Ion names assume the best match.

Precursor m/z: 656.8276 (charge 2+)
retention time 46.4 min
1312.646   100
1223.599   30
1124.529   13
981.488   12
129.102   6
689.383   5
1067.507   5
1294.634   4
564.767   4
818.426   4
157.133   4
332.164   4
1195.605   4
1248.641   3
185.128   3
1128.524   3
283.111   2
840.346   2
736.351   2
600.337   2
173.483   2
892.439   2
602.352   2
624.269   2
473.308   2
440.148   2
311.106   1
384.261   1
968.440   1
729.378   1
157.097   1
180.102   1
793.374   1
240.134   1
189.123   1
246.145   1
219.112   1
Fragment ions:
189.123 y2 +VA
246.145 y3 +G
473.308 y5 +KV
602.352 y6 +E
689.383 y7 +S
818.426 y8 +E
981.488 y9 +Y
1128.524 y10 +M[Oxidation]
564.767 y10^2
185.128 b2 +AL
332.164 b3 +M[Oxidation]
624.269 b5 +YE
840.346 b7 +SE
968.440 b8 +K
1067.507 b9 +V
1124.529 b10 +G
1223.599 b11 +V
157.133 a2
1195.605 a11
1312.646 prec
129.102 VG-CO internal
157.097 VG internal
283.111 M[Oxidation]Y-CO internal
311.106 M[Oxidation]Y internal
384.261 KVGV internal
440.148 M[Oxidation]YE internal
Candidate peptides:
#1 ALM[Oxidation]YESEKVGVA - very strong, 99%
Modified residues: oxidation on M3 | Formula: C57H93N13O20S | Calculated mass: 1311.6381 Da | Explained intensity: 91% | Source protein: Synaptosomal-associated protein 29 (SNAP29, O95721) | Protein positions: 65-76 | Taxon: Homo sapiens | Precursor neutral mass: 1311.641 Da | Residues whose order the peaks leave open: A1-L2

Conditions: The sample is from Homo sapiens. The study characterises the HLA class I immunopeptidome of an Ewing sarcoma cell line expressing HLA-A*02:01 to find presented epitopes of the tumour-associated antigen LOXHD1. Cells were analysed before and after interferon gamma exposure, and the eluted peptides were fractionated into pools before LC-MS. Experimental condition: run type: fraction series; strain: SK-N-MC expressing HLA-A*02:01; material: cells; health: Ewing sarcoma; treatment: untreated; extract: HLA class I peptides (bb7.2 immunoprecipitation); fraction: 8. The workflow contained no protease digestion step. The data come from Orbitrap Fusion.